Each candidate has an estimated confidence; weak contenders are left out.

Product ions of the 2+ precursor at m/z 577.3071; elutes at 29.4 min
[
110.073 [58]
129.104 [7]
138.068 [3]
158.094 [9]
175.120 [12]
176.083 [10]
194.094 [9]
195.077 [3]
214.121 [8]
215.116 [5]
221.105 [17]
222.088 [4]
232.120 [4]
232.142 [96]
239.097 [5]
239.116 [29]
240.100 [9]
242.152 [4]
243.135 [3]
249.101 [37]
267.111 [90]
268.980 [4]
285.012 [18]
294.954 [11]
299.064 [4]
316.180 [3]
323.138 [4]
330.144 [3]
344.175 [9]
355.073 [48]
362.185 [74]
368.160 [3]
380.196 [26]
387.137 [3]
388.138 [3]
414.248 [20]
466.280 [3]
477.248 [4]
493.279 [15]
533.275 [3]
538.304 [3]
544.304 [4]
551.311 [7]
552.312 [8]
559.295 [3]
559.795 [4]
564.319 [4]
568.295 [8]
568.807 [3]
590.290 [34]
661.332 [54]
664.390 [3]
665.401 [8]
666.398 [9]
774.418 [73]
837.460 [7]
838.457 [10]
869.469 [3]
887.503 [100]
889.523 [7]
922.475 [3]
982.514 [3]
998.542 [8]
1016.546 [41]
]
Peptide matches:
- HEILAGSVDGR | 0.99
Modifications: none; Elemental formula: C48H80N16O17; Calculated mass: 1152.5887 Da; Error: +9.5 ppm; Matched intensity: 72%; Backbone bonds with an ion: 8 of 10; Residues the ladder does not order: S7-D9
Marked peaks: 110.073 is immonium H | 158.094 is y1-NH3 | 175.120 is y1 | 215.116 is y2-NH3 | 232.142 is y2 | 239.116 is a2 | 242.152 is internal LAG | 243.135 is internal EI | 249.101 is b2-H2O | 267.111 is b2 | 330.144 is y3-NH3 | 362.185 is b3-H2O | 380.196 is b3 | 493.279 is b4 | 533.275 is y5 | 564.319 is b5 | 590.290 is y6 | 661.332 is y7 | 774.418 is y8 | 887.503 is y9 | 922.475 is b9 | 998.542 is y10-H2O | 1016.546 is y10

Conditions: This sample is of Homo sapiens origin. Frag. method: HCD.